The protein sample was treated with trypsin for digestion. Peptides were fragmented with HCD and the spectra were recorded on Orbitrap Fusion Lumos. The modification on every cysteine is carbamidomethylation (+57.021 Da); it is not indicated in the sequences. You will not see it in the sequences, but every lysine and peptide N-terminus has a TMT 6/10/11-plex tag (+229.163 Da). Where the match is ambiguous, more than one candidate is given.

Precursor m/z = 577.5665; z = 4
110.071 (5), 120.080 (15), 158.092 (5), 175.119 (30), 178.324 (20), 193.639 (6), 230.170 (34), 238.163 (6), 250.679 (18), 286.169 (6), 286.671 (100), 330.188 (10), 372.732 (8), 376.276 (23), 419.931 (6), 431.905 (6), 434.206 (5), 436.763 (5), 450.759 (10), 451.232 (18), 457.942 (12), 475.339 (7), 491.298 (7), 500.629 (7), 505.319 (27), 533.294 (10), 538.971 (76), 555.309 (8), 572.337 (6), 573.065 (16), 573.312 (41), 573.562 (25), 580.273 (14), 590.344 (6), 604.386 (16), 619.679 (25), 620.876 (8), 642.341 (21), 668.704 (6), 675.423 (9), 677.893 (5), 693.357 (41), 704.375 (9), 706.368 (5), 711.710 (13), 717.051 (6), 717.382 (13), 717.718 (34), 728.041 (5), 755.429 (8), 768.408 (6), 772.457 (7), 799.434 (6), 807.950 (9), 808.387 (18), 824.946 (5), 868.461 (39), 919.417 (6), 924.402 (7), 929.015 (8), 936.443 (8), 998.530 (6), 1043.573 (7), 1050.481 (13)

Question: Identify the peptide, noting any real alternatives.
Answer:
* RADSLQKNQDLEFER (near certain)

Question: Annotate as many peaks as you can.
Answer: 175.119 -> y1, 451.232 -> y3, 580.273 -> y4, 693.357 -> y5, 808.387 -> y6, 936.443 -> y7, 1050.481 -> y8, 704.375 -> y9^2, 768.408 -> y10^2, 824.946 -> y11^2, 868.461 -> y12^2, 193.639 -> b1^2, 572.337 -> b3, 286.671 -> b3^2, 330.188 -> b4^2, 772.457 -> b5, 450.759 -> b6^2, 419.931 -> b7^3, 457.942 -> b8^3, 500.629 -> b9^3, 807.950 -> b10^2, 538.971 -> b10^3, 929.015 -> b12^2, 619.679 -> b12^3, 668.704 -> b13^3, 711.710 -> b14^3, 158.092 -> y1-NH3, 434.206 -> y3-NH3, 919.417 -> y7-NH3, 555.309 -> b3-NH3, 642.341 -> b4-NH3, 755.429 -> b5-NH3, 620.876 -> b7-NH3^2, 677.893 -> b8-NH3^2, 799.434 -> b10-NH3^2, 573.065 -> p-H2O^4, 573.312 -> p-NH3^4, 120.080 -> immonium F, 230.170 -> intact tag, 573.562 -> p-NH3^4 13C